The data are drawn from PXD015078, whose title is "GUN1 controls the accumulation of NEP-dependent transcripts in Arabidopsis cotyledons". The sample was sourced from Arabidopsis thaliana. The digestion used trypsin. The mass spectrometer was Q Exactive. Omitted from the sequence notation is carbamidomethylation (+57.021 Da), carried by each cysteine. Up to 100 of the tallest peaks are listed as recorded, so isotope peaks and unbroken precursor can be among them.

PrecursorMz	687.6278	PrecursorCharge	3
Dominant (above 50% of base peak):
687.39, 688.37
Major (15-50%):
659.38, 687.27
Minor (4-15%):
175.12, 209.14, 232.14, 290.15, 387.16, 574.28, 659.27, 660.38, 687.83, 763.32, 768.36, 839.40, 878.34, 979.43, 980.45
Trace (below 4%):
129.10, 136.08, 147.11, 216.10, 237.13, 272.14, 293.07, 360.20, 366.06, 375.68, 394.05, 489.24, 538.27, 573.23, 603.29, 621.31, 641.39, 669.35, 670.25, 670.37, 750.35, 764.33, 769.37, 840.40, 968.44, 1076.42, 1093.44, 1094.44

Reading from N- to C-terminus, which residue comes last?
It is arginine (R).

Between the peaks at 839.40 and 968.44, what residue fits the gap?
It works out to 129.04, which fits glutamate (E) (residue mass 129.04).

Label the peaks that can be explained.
y1 +R 175.12 | y2 +G 232.14 | y3 +Q 360.20 | y4 +E 489.24 | y5 +N 603.29 | y6 +C 763.32 | y7 +D 878.34 | y9 +NT 1093.44 | b2 +HV 237.13 | b5 +ATE 538.27 | b7 +TE 768.36 | b8 +A 839.40 | b9 +E 968.44 | y9-NH3 1076.42 | b6-H2O 621.31 | b7-H2O 750.35 | b7-H2O++ 375.68 | a2 209.14 | internal-NT 216.10 | y6 isotope 764.33 | b7 isotope 769.37 | y9 isotope 1094.44

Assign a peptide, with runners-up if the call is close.
HVATETEAENTDCNEQGR
Confidence: 99%
Alternative assignments: none